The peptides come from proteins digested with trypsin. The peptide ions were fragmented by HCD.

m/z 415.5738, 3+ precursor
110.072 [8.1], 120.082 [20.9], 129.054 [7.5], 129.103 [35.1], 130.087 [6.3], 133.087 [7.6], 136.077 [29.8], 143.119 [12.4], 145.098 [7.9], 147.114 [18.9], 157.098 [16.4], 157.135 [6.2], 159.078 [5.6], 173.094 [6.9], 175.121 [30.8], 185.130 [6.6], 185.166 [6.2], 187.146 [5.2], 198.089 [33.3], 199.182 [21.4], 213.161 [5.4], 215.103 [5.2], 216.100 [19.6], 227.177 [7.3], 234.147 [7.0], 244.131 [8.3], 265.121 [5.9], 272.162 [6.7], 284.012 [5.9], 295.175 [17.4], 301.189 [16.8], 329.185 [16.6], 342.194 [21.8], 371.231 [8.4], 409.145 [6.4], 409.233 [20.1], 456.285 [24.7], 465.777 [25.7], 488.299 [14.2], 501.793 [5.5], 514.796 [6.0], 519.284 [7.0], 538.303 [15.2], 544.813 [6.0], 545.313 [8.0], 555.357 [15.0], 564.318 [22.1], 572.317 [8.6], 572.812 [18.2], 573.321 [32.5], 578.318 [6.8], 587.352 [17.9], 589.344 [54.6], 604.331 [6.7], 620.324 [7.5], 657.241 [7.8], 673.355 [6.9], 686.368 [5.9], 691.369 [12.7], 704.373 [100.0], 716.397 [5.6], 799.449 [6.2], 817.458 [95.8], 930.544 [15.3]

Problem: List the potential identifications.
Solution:
* VGSALLDTANKR: firm

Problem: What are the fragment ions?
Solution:
a2 129.10
internal-TA-28 145.10
b2 157.10
internal-AL-28 157.14
internal-SA 159.08
internal-TA 173.09
y1 175.12
internal-AL 185.13
internal-GSA-18 198.09
internal-LL-28 199.18
internal-GSA 216.10
internal-LL 227.18
b3 244.13
internal-SAL 272.16
y5^2+ 295.18
internal-GSAL 329.19
y7^2+ 409.23
y8^2+ 465.78
y4 488.30
y10^2+ 544.81
y10^2+ isotope 545.31
y11-18^2+ 564.32
y5-17 572.32
y11^2+ 573.32
y5 589.34
y6-18 686.37
y6 704.37
y7-18 799.45
y7 817.46
y8 930.54

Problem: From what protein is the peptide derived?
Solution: Cadherin EGF LAG seven-pass G-type receptor 2 (CELSR2, Q9HCU4), residues 2111 to 2122.

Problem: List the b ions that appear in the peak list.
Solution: b2 and b3.

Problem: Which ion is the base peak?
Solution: m/z 704.373 is labelled y6, which refers to the last 6 residues (DTANKR), charge 1+.

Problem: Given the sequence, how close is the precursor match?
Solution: Error in ppm: +8.9 (calculated m/z 415.5701).